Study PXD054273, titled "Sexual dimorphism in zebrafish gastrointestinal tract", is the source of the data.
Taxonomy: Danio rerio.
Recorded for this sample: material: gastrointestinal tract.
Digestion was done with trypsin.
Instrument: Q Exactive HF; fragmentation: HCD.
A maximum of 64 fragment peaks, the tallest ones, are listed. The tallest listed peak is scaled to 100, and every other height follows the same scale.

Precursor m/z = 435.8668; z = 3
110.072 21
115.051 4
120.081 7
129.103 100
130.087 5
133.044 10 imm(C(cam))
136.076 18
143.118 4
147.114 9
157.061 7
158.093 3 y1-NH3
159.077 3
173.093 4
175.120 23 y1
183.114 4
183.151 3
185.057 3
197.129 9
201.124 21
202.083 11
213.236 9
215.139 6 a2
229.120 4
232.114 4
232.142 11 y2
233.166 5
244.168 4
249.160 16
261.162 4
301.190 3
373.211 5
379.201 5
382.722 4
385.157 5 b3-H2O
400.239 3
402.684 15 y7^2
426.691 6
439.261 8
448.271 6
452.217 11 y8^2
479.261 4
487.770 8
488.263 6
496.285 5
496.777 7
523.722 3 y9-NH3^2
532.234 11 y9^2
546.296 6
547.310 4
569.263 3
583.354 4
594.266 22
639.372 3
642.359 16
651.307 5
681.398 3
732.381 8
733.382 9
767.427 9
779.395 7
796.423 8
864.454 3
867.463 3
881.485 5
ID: ELC[+57.0215]VADRDN[+0.9840]GR (85%)
Error: +0.5 ppm | Bond coverage: 5 of 10